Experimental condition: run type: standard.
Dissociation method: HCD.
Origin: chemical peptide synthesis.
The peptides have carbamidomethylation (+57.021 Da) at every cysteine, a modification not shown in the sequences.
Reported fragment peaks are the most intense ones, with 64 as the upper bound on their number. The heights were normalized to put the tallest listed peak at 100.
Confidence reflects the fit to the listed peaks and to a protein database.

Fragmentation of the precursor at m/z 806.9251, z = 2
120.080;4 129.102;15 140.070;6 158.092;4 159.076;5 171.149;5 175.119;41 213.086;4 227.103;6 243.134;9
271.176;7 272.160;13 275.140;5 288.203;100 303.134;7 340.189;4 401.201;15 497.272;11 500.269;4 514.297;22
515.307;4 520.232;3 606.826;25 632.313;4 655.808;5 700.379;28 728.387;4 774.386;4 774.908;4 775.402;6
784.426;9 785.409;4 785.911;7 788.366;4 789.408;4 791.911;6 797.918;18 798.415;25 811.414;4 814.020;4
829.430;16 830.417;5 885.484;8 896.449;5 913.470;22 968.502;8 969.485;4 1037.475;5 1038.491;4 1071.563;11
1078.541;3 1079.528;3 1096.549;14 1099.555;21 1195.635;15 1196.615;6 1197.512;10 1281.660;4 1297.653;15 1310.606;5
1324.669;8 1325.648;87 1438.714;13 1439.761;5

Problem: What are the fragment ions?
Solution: 175.119 [y1], 288.203 [y2], 514.297 [y4], 700.379 [y5], 829.430 [y6], 606.826 [y9++], 159.076 [b2], 272.160 [b3], 401.201 [b4], 500.269 [b5], 784.426 [b7], 913.470 [b8], 1099.555 [b9], 1196.615 [b10], 1325.648 [b11], 1438.714 [b12], 158.092 [y1-NH3], 271.176 [y2-NH3], 497.272 [y4-NH3], 811.414 [y6-H2O], 968.502 [y7-NH3], 1096.549 [y8-NH3], 1195.635 [y9-NH3], 1324.669 [y10-NH3], 896.449 [b8-NH3], 1071.563 [a9], 1297.653 [a11], 797.918 [precursor-H2O++], 798.415 [precursor-NH3++], 227.103 [internal PE], 243.134 [internal LE]

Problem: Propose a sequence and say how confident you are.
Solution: SALEVQREWPEIR
Certainty: confident

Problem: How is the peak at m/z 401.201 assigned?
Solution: Identity of m/z 401.201: b4 - the first 4 residues (SALE), charge 1+.

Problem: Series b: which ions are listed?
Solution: b2, b3, b4, b5, b7, b8, b9, b10, b11 and b12.